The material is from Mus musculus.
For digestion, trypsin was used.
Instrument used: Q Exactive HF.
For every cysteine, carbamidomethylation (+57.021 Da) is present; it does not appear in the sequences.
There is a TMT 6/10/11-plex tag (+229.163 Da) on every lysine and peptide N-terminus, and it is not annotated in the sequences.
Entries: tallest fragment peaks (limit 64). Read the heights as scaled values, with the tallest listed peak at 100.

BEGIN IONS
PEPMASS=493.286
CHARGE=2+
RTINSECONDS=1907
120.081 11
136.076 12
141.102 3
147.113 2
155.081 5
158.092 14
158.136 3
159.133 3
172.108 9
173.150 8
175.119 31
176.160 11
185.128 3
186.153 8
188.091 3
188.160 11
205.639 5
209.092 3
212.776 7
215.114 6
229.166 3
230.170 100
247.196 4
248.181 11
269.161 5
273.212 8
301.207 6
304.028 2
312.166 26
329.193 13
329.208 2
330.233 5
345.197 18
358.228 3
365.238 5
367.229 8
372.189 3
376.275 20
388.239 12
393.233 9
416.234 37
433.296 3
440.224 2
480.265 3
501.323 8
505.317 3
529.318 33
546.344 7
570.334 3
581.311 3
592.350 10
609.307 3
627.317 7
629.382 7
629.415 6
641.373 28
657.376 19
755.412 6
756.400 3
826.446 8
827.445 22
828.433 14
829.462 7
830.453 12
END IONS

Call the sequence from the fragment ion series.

Precursor m/z = 493.286, charge = 2+, neutral mass = 984.557 Da.

Starting from water plus a proton (19.018), the y series reads from the C-terminus:
y1 175.119: +156.101 = R
y3 329.193: +154.074 = a gap consistent with G + P
y5 570.334: +241.141 = a gap consistent with L/I + Q
y6 641.373: +71.039 = A
The last y ion falls 344.19 short of MH+, which corresponds to D with the terminal +229.16

Stepping through the b ions from the N-terminus, beginning from a proton (1.007):
b1 345.197: +344.190 = D with the terminal +229.16
b2 416.234: +71.037 = A
b3 529.318: +113.084 = L/I
b4 657.376: +128.058 = Q
Beyond the last b ion, up to the whole peptide (MH+, less water): 310.18 = a stretch that the mass alone does not identify

Together the steps give DALQ[154.074]R, with each open stretch written as its mass. Any L could be I.

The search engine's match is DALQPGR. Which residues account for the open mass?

Gap 154.074 -> PG (154.074)
Total: 984.556 Da calculated, 984.557 Da from the precursor.

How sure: firm
Fragment annotation:
y1-NH3+	158.092
y1+	175.119
y2-NH3+	215.114
whole tag	230.170
y3-NH3+	312.166
y3+	329.193
b1+	345.197
a2+	388.239
b2+	416.234
y4-NH3+	440.224
a3+	501.323
b3+	529.318
y5+	570.334
a4+	629.382
y6+	641.373
b4+	657.376